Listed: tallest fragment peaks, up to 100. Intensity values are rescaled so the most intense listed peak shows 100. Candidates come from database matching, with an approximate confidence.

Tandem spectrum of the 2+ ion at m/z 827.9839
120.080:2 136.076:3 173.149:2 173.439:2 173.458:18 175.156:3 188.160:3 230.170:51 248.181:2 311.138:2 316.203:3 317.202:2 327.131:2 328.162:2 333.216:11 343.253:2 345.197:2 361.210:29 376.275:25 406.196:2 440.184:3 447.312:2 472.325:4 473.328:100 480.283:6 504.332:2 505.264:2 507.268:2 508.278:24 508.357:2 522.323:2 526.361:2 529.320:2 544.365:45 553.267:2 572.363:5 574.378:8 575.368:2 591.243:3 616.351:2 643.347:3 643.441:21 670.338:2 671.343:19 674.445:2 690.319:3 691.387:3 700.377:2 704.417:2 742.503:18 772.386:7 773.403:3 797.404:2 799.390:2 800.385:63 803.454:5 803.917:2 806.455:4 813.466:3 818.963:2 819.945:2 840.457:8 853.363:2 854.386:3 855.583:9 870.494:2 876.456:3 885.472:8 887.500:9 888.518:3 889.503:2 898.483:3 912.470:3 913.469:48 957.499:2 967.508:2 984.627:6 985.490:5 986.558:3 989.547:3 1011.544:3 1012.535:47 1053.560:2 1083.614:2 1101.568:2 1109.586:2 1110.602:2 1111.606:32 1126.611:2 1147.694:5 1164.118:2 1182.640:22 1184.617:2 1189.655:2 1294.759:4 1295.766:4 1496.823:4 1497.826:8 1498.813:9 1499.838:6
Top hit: (tmt)-MFYEIVVAPK(tmt)
Match confidence: 0.99
Other possibilities: n/a
Mods: a TMT 6/10/11-plex tag on the N-terminus and a TMT 6/10/11-plex tag on K10; Formula: C74[13C]8H129N13[15N]2O18S; Theoretical neutral mass: 1653.9570 Da; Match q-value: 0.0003; Residues whose order the peaks leave open: none
What each peak is: imm. F = 120.080 | imm. Y = 136.076 | intact tag = 230.170 | internal FY = 311.138 | a1 = 333.216 | b1 = 361.210 | y1 = 376.275 | internal YEI = 406.196 | internal FYE = 440.184 | y2 = 473.328 | a2 = 480.283 | internal YEIV = 505.264 | b2 = 508.278 | y3 = 544.365 | internal FYEI = 553.267 | a3 = 643.347 | b3 = 671.343 | y5 = 742.503 | a4 = 772.386 | b4 = 800.385 | y6 = 855.583 | a5 = 885.472 | b5 = 913.469 | y7 = 984.627 | b6 = 1012.535 | a7 = 1083.614 | b7 = 1111.606 | y8 = 1147.694 | b8 = 1182.640 | y9 = 1294.759 | y9 iso1 = 1295.766

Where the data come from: organism=Arabidopsis thaliana. The sample: material: seedling. Digestion protease: trypsin. The spectra come from Q Exactive, and fragmentation was by HCD.